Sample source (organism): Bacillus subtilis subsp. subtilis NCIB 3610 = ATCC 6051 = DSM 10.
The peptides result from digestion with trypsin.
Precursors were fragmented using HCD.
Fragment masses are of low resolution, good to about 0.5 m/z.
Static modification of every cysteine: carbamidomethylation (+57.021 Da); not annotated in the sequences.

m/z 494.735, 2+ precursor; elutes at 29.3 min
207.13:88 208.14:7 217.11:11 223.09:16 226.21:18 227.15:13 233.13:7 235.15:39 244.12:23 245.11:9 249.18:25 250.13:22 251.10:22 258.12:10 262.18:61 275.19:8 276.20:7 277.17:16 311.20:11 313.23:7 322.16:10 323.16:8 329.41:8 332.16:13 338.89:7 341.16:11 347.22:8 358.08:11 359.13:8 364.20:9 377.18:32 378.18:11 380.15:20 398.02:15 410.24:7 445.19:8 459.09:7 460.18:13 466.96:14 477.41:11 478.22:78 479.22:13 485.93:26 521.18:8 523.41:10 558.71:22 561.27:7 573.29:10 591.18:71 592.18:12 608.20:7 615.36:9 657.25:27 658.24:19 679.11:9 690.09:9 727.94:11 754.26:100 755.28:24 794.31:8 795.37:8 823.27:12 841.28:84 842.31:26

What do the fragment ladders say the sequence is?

At charge 2+, a precursor m/z of 494.735 gives a neutral mass of 987.455 Da.

Take water plus a proton (19.018) as the start and read the y series from the C-terminus:
y2 262.18: +243.16 = maybe D + K/Q, or E + N, or G + W, or R + S; order not shown
y3 377.18: +115.00 = D
y4 478.22: +101.04 = T
y5 591.18: +112.96 = L/I
y6 754.26: +163.08 = Y
y7 841.28: +87.02 = S
Beyond the last y ion, up to the whole peptide (MH+): 147.18 = F

b series, read from the N-terminus, starting from a proton (1.007):
b2 235.15: +234.14 = maybe A + Y, or F + S, or H + P, or M(+15.99) + S; order not shown
b3 398.02: +162.87 = Y

What the steps support is FSYLTD<243.16>; they leave the rest open. Any L could be I.

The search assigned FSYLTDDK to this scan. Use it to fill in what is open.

243.16: DK, 243.122 by calculation
Peptide mass: 987.455 Da (calculated).

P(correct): 99%
Fragment assignments: y6 754.26 | a2 207.13 | y7 841.28 | y4 478.22 | y5 591.18 | y2 262.18 | b2 235.15 | y3 377.18 | prec-H2O(2+) 485.93 | y6 iso1 755.28 | y2-H2O 244.12 | b3-H2O 380.15 | b3 398.02 | y4 iso1 479.22 | y4-H2O 460.18 | y5 iso1 592.18 | b2-H2O 217.11 | y3 iso1 378.18 | y5-H2O 573.29